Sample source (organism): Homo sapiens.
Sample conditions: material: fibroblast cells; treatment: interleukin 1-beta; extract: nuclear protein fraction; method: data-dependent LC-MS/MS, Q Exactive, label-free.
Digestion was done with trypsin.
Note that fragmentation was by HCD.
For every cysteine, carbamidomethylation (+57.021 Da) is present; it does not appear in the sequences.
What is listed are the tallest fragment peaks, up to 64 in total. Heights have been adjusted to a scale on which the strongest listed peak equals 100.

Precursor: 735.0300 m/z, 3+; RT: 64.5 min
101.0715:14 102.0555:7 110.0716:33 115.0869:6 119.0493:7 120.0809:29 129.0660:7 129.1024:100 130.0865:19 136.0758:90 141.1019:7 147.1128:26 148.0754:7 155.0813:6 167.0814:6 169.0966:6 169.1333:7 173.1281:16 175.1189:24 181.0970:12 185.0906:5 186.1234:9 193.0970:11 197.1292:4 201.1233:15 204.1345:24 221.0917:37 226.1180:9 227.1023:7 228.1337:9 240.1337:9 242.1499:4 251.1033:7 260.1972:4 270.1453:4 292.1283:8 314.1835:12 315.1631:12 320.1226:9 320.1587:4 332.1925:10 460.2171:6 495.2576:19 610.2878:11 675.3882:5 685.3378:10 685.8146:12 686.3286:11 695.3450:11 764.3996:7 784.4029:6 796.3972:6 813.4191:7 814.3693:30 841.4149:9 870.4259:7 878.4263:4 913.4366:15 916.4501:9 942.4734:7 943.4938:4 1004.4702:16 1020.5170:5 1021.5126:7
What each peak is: {"imm(Q)": 101.0715, "imm(F)": 120.0809, "y1-H2O": 129.1024, "y1-NH3": 130.0865, "imm(Y)": 136.0758, "y1": 147.1128, "y2-H2O": 186.1234, "a2": 193.0970, "y2": 204.1345, "b2": 221.0917, "internal VQ": 228.1337, "internal YQ": 292.1283, "y3-H2O": 314.1835, "y3-NH3": 315.1631, "internal GFD": 320.1226, "b3": 320.1587, "y3": 332.1925, "y4": 495.2576, "y5": 610.2878, "y7": 814.3693, "y16(2+)": 878.4263, "y8": 913.4366, "y17(2+)": 942.4734, "b9": 1004.4702, "y19(2+)": 1020.5170}
Sequence: YGVQADRVDKSAVGFDYQGK, 0.99
Share of listed intensity explained: 61% | Bond coverage: 12 of 19 | Protein match: Src substrate cortactin (CTTN, Q14247) | Location: 162-181